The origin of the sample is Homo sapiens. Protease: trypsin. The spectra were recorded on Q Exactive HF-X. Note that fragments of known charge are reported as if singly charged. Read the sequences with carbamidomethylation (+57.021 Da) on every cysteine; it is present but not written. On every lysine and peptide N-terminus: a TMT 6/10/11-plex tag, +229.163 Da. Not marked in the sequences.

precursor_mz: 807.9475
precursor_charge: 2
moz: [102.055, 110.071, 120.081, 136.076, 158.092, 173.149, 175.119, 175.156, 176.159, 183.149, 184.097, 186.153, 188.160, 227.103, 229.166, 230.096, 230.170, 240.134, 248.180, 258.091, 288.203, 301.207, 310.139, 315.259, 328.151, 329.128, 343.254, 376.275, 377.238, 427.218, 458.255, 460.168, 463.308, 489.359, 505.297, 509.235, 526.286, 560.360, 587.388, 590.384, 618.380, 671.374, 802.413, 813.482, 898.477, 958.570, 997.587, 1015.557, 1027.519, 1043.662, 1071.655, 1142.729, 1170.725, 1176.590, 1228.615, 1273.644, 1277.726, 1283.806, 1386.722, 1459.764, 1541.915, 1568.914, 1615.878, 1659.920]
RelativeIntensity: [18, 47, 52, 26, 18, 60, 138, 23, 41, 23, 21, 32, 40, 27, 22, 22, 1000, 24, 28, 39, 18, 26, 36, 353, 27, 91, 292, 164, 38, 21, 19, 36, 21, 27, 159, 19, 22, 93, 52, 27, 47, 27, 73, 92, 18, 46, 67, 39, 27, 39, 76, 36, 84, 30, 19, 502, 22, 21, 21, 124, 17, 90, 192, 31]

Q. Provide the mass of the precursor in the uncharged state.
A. The value is 1613.880 Da, the product of (m/z − 1.00728) and 2.

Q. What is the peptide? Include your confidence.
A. IPCAMPETVVIR [firm, 99%]

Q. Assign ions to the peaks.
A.
mz,ion
175.119,y1
288.203,y2
587.388,y5
813.482,y7
1015.557,y9
343.254,b1
671.374,b4
802.413,b5
1228.615,b9
158.092,y1-17
315.259,a1
310.139,internal PET-18
328.151,internal PET
329.128,internal PCA
427.218,internal PETV
460.168,internal PCAM
526.286,internal PETVV
102.055,E immonium
230.170,cleaved tag